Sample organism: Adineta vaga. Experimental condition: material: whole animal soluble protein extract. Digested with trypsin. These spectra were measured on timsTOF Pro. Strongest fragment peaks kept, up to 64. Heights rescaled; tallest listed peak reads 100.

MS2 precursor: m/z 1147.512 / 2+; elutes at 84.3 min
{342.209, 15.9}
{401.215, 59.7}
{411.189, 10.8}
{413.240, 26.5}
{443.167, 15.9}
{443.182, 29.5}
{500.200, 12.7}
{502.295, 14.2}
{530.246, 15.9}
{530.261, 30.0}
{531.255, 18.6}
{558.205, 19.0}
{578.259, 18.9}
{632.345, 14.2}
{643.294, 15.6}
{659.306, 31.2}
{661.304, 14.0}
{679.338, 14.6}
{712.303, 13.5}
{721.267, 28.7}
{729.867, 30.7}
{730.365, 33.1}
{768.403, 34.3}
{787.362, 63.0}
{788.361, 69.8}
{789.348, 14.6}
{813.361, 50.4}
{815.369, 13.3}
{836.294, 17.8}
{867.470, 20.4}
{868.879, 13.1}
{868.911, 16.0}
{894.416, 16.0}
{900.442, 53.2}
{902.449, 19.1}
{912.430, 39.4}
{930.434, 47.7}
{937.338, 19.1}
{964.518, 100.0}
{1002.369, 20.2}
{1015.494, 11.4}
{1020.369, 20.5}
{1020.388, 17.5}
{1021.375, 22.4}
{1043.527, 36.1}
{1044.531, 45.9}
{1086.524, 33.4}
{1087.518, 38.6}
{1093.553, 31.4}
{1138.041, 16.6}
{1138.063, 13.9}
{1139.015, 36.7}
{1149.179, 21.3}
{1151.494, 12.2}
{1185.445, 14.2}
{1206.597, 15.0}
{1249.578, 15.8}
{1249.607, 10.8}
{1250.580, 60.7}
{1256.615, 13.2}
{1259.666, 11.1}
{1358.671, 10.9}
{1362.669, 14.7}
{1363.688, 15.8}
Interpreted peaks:
* 502.295 = y4
* 768.403 = y6
* 867.470 = y7
* 964.518 = y8
* 1093.553 = y9
* 1256.615 = y10
* 679.338 = y11^2
* 729.867 = y12^2
* 868.911 = y14^2
* 443.182 = b3
* 558.205 = b4
* 721.267 = b5
* 836.294 = b6
* 937.338 = b7
* 1020.369 = b8-H2O
* 1139.015 = prec-NH3^2
* 578.259 = int LWDY
* 730.365 = y12^2+i
* 1021.375 = b8-H2O+i
Interpretation: C(+39.99)LWDYDTTYEPVHEDVIR [more likely than not]
Neutral mass: 2293.009 Da